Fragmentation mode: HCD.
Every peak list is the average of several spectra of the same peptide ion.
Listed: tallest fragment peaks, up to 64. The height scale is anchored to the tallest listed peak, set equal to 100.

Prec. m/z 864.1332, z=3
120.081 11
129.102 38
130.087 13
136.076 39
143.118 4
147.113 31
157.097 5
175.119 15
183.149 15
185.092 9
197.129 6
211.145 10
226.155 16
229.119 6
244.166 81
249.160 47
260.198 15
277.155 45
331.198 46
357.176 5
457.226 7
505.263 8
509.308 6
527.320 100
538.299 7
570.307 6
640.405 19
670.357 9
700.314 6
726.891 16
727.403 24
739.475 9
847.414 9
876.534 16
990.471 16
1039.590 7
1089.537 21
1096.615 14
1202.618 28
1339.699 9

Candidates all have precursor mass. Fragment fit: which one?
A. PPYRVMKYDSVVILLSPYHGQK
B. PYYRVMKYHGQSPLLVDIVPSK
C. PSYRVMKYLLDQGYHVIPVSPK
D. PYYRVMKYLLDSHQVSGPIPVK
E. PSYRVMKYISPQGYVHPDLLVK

Which one? C, PSYRVMKYLLDQGYHVIPVSPK. b and y ions matched in the spectrum: 1 for A, 2 for B, 13 for C, 1 for D and 3 for E.

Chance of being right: 99%
Matched peaks: y1-H2O+ = 129.10, y1-NH3+ = 130.09, Imm-Y = 136.08, y1+ = 147.11, a2+ = 157.10, IP-CO internal = 183.15, b2+ = 185.09, PV internal = 197.13, IP internal = 211.15, y2-H2O+ = 226.16, LD internal = 229.12, y2+ = 244.17, YL-CO internal = 249.16, YL internal = 277.16, y3+ = 331.20, LDQ internal = 357.18, GYHV internal = 457.23, YLLD internal = 505.26, y5-H2O+ = 509.31, y5+ = 527.32, y6+ = 640.41, y12++ = 670.36, y13++ = 726.89, y13++ isotope = 727.40, y7+ = 739.48, y8+ = 876.53, y9+ = 1039.59, y10+ = 1096.62, y12+ = 1339.70